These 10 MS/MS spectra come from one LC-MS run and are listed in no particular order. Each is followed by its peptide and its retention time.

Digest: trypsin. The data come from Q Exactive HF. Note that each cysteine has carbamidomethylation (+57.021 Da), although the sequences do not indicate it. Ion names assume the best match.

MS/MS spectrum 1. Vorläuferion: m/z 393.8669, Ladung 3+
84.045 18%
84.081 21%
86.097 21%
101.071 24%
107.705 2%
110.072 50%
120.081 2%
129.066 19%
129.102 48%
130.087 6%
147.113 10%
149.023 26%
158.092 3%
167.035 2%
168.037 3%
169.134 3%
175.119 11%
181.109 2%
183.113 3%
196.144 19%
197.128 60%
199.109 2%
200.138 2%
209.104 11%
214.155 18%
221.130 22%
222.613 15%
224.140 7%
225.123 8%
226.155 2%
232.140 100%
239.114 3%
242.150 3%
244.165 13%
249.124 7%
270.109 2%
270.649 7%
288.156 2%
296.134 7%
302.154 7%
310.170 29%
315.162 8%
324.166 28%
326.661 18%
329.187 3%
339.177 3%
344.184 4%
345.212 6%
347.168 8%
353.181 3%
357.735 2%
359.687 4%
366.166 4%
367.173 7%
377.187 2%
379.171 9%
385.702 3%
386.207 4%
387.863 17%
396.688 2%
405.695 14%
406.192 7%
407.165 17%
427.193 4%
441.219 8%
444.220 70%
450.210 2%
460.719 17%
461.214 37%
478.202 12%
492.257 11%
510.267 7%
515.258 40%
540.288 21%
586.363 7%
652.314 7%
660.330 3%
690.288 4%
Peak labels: 232.140 is y2, 444.220 is y4, 110.072 is immonium H, 515.258 is y5, 324.166 is b6-H2O²⁺, 101.071 is a1, 84.045 is immonium Q-NH3, 326.661 is y6²⁺, 387.863 is precursor-H2O³⁺, 222.613 is y4²⁺, 175.119 is y1, 347.168 is y3, 510.267 is b5-H2O, 652.314 is y6, 249.124 is y5-H2O²⁺, 359.687 is b7-H2O²⁺, 427.193 is y4-NH3, 158.092 is y1-NH3, 200.138 is a2, 377.187 is y7²⁺, 270.109 is internal-PDG
Leading candidate: QVQATHAPDGR
Probability correct: 99%
Competing matches: none
Elution time: 9.7 minutes

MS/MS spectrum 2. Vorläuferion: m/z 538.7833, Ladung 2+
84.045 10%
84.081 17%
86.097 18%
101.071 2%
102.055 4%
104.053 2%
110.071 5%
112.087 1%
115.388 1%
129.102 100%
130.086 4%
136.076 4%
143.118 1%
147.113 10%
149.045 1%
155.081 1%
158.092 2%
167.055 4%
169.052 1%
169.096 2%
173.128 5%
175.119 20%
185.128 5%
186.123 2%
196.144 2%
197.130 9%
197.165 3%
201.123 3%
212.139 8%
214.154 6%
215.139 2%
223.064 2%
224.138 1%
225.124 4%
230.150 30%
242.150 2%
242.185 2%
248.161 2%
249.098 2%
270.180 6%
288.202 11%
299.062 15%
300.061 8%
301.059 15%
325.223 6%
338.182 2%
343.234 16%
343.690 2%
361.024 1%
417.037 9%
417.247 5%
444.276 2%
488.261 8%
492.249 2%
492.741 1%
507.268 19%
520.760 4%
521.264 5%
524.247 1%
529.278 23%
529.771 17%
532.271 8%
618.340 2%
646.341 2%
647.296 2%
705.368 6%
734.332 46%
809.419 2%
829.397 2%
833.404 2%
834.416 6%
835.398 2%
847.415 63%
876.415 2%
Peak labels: 847.415 is y7, 734.332 is y6, 230.150 is b2, 175.119 is y1, 86.097 is immonium L/I, 529.771 is precursor-H2O²⁺, 84.081 is immonium K-NH3, 343.234 is b3, 288.202 is y2, 84.045 is immonium E-H2O, 212.139 is b2-H2O, 532.271 is y4, 488.261 is y8²⁺, 325.223 is b3-H2O, 417.247 is y3, 173.128 is internal-IS-CO, 102.055 is immonium E, 201.123 is internal-IS, 829.397 is y7-H2O, 158.092 is y1-NH3, 647.296 is y5, 242.185 is internal-KI, 112.087 is immonium R-NH3
Leading candidate: TKISDDELR
Probability correct: 99%
Competing matches: none
Elution time: 17.4 minutes

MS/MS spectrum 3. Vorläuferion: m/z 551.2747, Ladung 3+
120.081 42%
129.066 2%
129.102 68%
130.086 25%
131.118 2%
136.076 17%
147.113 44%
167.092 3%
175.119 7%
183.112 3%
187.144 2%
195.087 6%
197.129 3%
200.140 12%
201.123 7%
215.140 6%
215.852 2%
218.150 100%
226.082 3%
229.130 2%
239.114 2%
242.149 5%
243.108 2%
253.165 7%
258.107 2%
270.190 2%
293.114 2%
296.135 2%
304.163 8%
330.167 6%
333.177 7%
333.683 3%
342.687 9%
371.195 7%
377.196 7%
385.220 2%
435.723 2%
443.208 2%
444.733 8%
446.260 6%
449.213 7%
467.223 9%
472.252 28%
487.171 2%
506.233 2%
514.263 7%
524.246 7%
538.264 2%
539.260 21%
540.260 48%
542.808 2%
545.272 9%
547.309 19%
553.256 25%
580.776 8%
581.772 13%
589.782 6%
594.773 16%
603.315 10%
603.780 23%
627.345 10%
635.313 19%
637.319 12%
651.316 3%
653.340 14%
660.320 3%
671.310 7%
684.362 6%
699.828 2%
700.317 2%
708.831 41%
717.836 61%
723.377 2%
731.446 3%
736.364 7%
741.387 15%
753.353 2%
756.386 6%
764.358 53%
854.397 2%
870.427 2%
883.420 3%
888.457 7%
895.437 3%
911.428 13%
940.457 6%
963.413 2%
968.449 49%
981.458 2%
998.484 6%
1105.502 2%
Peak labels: 218.150 is y2, 129.102 is y1-H2O, 717.836 is b12²⁺, 764.358 is b6, 968.449 is b8, 147.113 is y1, 120.081 is immonium F, 708.831 is b12-H2O²⁺, 130.086 is y1-NH3, 553.256 is b9²⁺, 603.780 is b10²⁺, 547.309 is y5, 136.076 is immonium Y, 594.773 is b10-H2O²⁺, 741.387 is y7, 911.428 is b7, 200.140 is y2-H2O, 545.272 is precursor-H2O³⁺, 467.223 is internal-HTLD, 342.687 is y6²⁺, 444.733 is y8²⁺, 736.364 is a6, 888.457 is y8, 201.123 is y2-NH3, 253.165 is b2-NH3, 333.177 is y3, 371.195 is y7²⁺, 215.140 is internal-TL, 684.362 is y6, 330.167 is internal-TLD, 195.087 is internal-GH, 940.457 is a8, 446.260 is y4, 660.320 is b11²⁺, 651.316 is b11-H2O²⁺, 167.092 is y3²⁺, 197.129 is internal-TL-H2O, 333.683 is y6-H2O²⁺, 296.135 is internal-GHT, 187.144 is internal-TL-CO, 239.114 is internal-HT, 435.723 is y8-H2O²⁺, 723.377 is y7-H2O, 1105.502 is b9, 753.353 is b13²⁺, 293.114 is internal-EY, 270.190 is b2
Leading candidate: LRSEYDFGHTLDAK
Probability correct: 99%
Competing matches: none
Elution time: 29.5 minutes

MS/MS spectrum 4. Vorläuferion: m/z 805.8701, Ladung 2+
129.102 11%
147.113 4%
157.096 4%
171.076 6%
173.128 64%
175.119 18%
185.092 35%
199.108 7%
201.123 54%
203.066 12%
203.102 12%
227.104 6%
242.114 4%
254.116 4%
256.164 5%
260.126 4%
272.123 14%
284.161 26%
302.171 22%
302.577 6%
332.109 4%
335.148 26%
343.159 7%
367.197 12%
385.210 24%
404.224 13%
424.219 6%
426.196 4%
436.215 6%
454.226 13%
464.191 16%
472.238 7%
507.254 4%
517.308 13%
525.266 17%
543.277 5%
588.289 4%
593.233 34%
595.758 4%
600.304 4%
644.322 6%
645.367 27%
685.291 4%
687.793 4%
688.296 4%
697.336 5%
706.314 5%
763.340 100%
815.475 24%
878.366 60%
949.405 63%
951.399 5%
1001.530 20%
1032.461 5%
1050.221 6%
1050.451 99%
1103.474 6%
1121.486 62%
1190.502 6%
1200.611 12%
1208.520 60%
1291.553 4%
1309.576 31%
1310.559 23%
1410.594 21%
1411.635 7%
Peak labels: 763.340 is y6, 1050.451 is y9, 173.128 is a2, 949.405 is y8, 1121.486 is y10, 1208.520 is y11, 878.366 is y7, 201.123 is b2, 185.092 is internal-TT-H2O, 593.233 is y4, 1309.576 is y12, 335.148 is y2, 284.161 is b3-H2O, 385.210 is b4-H2O, 302.171 is b3, 175.119 is y1, 464.191 is y3, 203.102 is internal-TT, 472.238 is b5-H2O, 644.322 is b7-H2O, 1103.474 is y10-H2O, 1190.502 is y11-H2O, 706.314 is y5, 543.277 is b6-H2O, 260.126 is internal-TSA, 1291.553 is y12-H2O, 595.758 is y11-H2O²⁺, 242.114 is internal-TSA-H2O
Leading candidate: SLTTSATADGIEECR
Probability correct: 99%
Competing matches: none
Elution time: 31.9 minutes

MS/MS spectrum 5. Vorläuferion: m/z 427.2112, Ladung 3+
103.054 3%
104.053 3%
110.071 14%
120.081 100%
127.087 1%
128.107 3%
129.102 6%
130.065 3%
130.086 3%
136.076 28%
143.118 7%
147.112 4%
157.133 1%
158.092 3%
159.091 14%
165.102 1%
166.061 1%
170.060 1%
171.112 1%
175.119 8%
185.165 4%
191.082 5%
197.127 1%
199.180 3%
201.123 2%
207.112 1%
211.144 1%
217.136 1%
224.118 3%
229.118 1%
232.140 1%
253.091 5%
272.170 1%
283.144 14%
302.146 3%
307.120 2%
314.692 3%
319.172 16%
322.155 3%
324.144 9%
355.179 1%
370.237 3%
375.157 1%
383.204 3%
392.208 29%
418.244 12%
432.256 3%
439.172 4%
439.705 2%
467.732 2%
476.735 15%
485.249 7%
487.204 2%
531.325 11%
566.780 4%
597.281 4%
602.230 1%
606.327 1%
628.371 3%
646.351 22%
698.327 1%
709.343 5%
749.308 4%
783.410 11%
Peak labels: 120.081 is immonium F, 392.208 is y7²⁺, 136.076 is immonium Y, 646.351 is y6, 319.172 is y3, 476.735 is y8-NH3²⁺, 110.071 is immonium H, 283.144 is a2, 159.091 is immonium W, 418.244 is y4, 783.410 is y7, 531.325 is y5, 324.144 is internal-WH, 175.119 is y1, 485.249 is y8²⁺, 253.091 is internal-HD, 749.308 is b5, 439.172 is internal-WHD, 566.780 is y9²⁺, 302.146 is y3-NH3, 158.092 is y1-NH3, 383.204 is y7-H2O²⁺, 201.123 is internal-DI-CO, 375.157 is b5²⁺, 232.140 is y2, 229.118 is internal-DI
Leading candidate: FYWHDIVSGR
Probability correct: 99%
Competing matches: none
Elution time: 45.4 minutes

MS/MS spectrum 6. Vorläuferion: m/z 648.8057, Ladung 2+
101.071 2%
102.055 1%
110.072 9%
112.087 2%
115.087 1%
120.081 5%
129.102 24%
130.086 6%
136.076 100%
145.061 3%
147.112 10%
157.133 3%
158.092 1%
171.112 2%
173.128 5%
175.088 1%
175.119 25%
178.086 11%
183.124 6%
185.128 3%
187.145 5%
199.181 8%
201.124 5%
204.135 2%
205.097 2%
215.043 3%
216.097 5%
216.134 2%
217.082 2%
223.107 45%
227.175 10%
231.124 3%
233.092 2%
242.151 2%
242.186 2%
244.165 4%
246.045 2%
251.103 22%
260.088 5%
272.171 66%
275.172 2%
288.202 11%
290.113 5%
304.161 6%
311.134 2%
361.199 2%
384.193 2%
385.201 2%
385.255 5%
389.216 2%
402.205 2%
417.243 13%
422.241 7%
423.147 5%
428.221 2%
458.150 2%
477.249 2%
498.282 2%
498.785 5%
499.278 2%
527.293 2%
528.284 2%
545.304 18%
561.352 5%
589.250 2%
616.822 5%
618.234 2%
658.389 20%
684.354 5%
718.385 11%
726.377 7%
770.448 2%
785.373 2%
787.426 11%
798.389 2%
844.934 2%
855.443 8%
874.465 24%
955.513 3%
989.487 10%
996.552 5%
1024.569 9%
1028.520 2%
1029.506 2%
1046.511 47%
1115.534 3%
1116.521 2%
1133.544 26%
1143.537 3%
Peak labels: 136.076 is immonium Y, 1046.511 is y9, 223.107 is a2, 1133.544 is y10, 175.119 is y1, 874.465 is y7, 251.103 is b2, 658.389 is y5, 545.304 is y4, 417.243 is y3, 787.426 is y6, 989.487 is y8, 304.161 is y2, 260.088 is internal-SGD, 290.113 is b3-H2O, 423.147 is b4, 1115.534 is y10-H2O, 145.061 is internal-SG, 217.082 is internal-SE, 1116.521 is y10-NH3, 242.151 is internal-LQ, 112.087 is immonium R-NH3, 101.071 is immonium Q, 233.092 is b2-H2O, 527.293 is y4-H2O, 102.055 is immonium E, 158.092 is y1-NH3
Leading candidate: YSGDSELQLER
Probability correct: 99%
Competing matches: none
Elution time: 33.3 minutes

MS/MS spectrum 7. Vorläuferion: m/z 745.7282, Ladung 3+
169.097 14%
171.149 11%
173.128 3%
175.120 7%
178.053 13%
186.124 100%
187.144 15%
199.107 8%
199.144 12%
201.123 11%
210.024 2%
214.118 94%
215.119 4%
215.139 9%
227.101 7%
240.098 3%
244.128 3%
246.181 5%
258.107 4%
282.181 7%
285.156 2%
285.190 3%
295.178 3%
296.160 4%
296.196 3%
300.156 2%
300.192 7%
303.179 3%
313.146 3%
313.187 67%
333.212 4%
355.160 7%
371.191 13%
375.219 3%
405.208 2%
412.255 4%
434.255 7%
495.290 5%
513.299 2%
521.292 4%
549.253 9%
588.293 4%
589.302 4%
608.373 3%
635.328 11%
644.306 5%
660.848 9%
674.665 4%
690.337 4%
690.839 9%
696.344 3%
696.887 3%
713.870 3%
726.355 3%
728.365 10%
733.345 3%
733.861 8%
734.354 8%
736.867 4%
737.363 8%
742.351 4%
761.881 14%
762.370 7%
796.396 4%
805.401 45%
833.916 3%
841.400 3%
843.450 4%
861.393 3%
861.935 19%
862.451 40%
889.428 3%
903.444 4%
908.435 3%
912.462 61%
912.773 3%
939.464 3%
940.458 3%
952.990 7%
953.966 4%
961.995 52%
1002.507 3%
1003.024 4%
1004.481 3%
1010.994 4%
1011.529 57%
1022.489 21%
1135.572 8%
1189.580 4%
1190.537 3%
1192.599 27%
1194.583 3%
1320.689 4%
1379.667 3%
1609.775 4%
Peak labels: 186.124 is a2, 214.118 is b2, 313.187 is b3, 912.462 is y18²⁺, 1011.529 is y20²⁺, 961.995 is y19²⁺, 805.401 is y16²⁺, 862.451 is y9, 1192.599 is y12, 1022.489 is y10, 861.935 is y17²⁺, 187.144 is internal-TI-CO, 761.881 is y15²⁺, 199.144 is internal-VV, 171.149 is internal-VV-CO, 635.328 is y6, 201.123 is internal-VT, 215.139 is internal-TI, 660.848 is y13²⁺, 1135.572 is y11, 952.990 is y19-H2O²⁺, 282.181 is internal-VVT-H2O, 434.255 is y4, 300.192 is internal-VVT, 495.290 is b5-H2O, 246.181 is y2, 412.255 is b4, 333.212 is y3, 521.292 is y5, 903.444 is y18-H2O²⁺, 1609.775 is y16, 296.160 is b3-NH3, 1320.689 is y13, 796.396 is y16-H2O²⁺, 1003.024 is y20-NH3²⁺, 588.293 is y12-NH3²⁺, 1004.481 is y10-H2O, 173.128 is internal-VT-CO, 285.190 is a3, 244.128 is internal-DK, 295.178 is b3-H2O, 608.373 is b6-H2O, 513.299 is b5, 285.156 is internal-GIN
Leading candidate: NVVVTISSDKGLCGGINSTSVK
Probability correct: 99%
Competing matches: none
Elution time: 41.0 minutes

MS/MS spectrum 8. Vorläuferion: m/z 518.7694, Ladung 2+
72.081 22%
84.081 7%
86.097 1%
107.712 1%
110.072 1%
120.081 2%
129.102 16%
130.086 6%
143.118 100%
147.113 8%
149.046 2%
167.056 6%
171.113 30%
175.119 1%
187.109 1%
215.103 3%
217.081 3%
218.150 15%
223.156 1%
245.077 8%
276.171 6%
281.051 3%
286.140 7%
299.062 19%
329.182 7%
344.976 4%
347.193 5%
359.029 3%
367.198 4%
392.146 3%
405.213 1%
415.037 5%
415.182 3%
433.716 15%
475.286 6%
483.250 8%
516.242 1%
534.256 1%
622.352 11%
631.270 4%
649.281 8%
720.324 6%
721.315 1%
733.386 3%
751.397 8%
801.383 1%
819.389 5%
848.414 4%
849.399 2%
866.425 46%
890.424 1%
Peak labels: 143.118 is a2, 866.425 is y7, 171.113 is b2, 72.081 is immonium V, 129.102 is y1-H2O, 218.150 is y2, 433.716 is y7²⁺, 622.352 is y5, 245.077 is internal-DE, 483.250 is y8²⁺, 751.397 is y6, 147.113 is y1, 286.140 is b3, 84.081 is immonium K-NH3, 329.182 is y3-H2O, 276.171 is internal-FK, 475.286 is y4, 130.086 is y1-NH3, 819.389 is b7, 347.193 is y3, 848.414 is y7-H2O, 367.198 is y6-H2O²⁺, 215.103 is internal-VD, 217.081 is internal-DE-CO, 392.146 is internal-DEF, 415.182 is b4, 733.386 is y6-H2O, 849.399 is y7-NH3, 120.081 is immonium F, 534.256 is internal-EFKE, 890.424 is b8, 801.383 is b7-H2O, 187.109 is internal-VD-CO, 405.213 is internal-EFK
Leading candidate: AVDEFKEAK
Probability correct: 99%
Competing matches: none
Elution time: 14.7 minutes

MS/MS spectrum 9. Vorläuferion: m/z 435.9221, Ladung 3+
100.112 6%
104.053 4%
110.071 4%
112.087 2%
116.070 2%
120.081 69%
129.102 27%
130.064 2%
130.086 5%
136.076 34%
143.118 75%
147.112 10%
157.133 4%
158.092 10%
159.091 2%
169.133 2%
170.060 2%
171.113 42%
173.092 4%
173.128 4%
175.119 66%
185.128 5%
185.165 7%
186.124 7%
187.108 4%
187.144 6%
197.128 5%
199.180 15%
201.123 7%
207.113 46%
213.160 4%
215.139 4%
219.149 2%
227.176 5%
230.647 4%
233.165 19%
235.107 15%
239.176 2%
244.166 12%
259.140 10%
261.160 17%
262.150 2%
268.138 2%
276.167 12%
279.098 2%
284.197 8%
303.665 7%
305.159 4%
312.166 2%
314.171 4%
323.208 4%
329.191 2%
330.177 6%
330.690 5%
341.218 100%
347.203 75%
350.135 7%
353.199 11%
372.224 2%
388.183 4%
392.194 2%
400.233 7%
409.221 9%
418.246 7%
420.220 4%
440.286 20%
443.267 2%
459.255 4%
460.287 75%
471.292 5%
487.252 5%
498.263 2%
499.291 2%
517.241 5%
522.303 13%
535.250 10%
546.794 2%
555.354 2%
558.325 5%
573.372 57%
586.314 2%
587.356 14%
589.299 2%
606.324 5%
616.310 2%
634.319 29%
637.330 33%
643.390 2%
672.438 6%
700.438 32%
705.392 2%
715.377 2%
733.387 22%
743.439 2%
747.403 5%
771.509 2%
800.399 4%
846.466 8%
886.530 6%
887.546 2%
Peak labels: 460.287 is y4, 347.203 is y3, 120.081 is immonium F, 175.119 is y1, 573.372 is y5, 207.113 is a2, 634.319 is b6, 733.387 is b7, 199.180 is internal-LI-CO, 235.107 is b2, 276.167 is y2, 259.140 is y2-NH3, 158.092 is y1-NH3, 535.250 is b5, 846.466 is b8, 185.165 is internal-VL-CO, 186.124 is internal-GK, 672.438 is y6, 330.177 is y3-NH3, 886.530 is y8, 517.241 is b5-H2O, 227.176 is internal-LI, 606.324 is a6, 185.128 is internal-IA, 213.160 is internal-VL, 388.183 is internal-SGKD, 420.220 is b4, 230.647 is y4²⁺, 157.133 is internal-IA-CO, 314.171 is internal-DVV, 173.092 is internal-AT, 771.509 is y7, 329.191 is y3-H2O, 715.377 is b7-H2O, 616.310 is b6-H2O, 705.392 is a7, 112.087 is immonium R-NH3
Leading candidate: FSGKDVVLIATR
Probability correct: 99%
Competing matches: none
Elution time: 41.3 minutes

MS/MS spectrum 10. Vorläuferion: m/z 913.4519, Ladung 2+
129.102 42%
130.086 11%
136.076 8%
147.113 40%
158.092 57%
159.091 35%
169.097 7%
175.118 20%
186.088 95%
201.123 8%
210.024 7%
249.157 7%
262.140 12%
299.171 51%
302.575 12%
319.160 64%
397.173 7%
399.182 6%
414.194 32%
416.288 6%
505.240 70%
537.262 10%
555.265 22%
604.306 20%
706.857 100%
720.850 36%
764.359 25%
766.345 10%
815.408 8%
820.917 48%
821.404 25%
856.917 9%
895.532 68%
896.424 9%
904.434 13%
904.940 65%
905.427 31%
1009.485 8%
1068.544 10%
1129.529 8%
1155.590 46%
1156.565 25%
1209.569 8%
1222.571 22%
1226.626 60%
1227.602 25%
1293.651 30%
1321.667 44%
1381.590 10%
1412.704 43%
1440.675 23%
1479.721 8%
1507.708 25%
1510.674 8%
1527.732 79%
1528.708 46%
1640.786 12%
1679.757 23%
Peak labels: 706.857 is y12²⁺, 186.088 is b2, 1527.732 is y13, 505.240 is y4, 904.940 is precursor-NH3²⁺, 319.160 is y3, 1226.626 is y11, 158.092 is a2, 299.171 is b3, 820.917 is y14²⁺, 1155.590 is y10, 1321.667 is b12, 1412.704 is y12, 129.102 is y1-H2O, 147.113 is y1, 159.091 is immonium W, 414.194 is b4, 764.359 is y13²⁺, 604.306 is y5, 904.434 is precursor-H2O²⁺, 1640.786 is y14, 262.140 is y2, 130.086 is y1-NH3, 1068.544 is y9, 896.424 is b8-H2O, 815.408 is y7, 397.173 is b4-NH3
Leading candidate: NAIDWASRPPNVWGDK
Probability correct: 99%
Competing matches: none
Elution time: 48.5 minutes